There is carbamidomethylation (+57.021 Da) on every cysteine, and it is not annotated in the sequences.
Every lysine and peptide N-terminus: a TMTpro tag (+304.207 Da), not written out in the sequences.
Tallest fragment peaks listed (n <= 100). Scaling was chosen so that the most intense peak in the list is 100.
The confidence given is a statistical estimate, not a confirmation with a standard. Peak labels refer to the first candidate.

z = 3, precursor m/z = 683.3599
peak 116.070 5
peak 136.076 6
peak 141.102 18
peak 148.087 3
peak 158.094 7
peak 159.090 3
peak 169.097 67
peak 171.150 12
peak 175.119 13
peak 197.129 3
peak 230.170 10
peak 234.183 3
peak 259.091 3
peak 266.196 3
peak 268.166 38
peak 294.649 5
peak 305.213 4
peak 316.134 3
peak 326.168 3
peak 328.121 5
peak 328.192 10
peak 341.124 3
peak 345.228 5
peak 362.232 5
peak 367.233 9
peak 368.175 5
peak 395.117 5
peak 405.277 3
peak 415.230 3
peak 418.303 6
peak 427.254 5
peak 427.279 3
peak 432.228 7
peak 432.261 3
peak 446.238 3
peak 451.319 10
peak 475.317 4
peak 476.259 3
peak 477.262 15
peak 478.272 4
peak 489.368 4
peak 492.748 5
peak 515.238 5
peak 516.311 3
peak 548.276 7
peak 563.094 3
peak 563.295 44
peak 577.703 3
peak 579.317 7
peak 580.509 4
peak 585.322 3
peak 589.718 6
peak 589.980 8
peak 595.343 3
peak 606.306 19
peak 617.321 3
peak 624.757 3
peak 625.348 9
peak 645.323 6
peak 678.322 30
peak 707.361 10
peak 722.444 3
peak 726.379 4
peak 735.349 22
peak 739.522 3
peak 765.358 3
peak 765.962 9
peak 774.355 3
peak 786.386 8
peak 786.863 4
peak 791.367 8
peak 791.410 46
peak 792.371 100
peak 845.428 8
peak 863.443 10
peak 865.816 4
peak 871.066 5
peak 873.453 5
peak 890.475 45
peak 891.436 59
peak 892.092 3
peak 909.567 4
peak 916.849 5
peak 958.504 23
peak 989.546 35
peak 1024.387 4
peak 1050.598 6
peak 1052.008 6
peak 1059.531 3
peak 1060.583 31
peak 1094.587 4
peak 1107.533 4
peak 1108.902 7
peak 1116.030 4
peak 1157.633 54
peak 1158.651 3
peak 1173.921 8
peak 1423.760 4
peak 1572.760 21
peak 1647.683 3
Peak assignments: 175.119 [y1]; 345.228 [y3]; 432.261 [y4]; 563.295 [y5]; 678.322 [y6]; 791.410 [y7]; 890.475 [y8]; 989.546 [y9]; 1060.583 [y10]; 1157.633 [y11]; 579.317 [y11^2+]; 362.232 [b1]; 477.262 [b2]; 606.306 [b3]; 735.349 [b4]; 792.371 [b5]; 891.436 [b6]; 1059.531 [b8]; 158.094 [y1-NH3]; 328.192 [y3-NH3]; 415.230 [y4-NH3]; 873.453 [y8-NH3]; 774.355 [b5-H2O]; 863.443 [a6]; 141.102 [PA-CO internal]; 169.097 [PA internal]; 197.129 [VP internal]; 259.091 [EE internal]; 268.166 [VPA internal]; 367.233 [VPAV internal]; 427.254 [VVID internal]; 595.343 [PAVVID internal]; 305.213 [cleaved tag]
Call: GDEEGVPAVVIDMSGLR [0.99]
PTMs: only the fixed ones; Calculated mass: 2047.0580 Da; Explained intensity: 67%; Protein match: Plastin-2 (LCP1, P13796); Residues: 310-326; Organism: Homo sapiens; Precursor neutral mass: 2047.058 Da

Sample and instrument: The sample was obtained from Homo sapiens. Conditions of this sample: run type: fraction series; material: spinal cord tissue; extract: high-pH reversed-phase peptide fraction; fraction: 60. Digestion enzyme: trypsin. Fragmentation by HCD; spectra measured on Orbitrap Astral.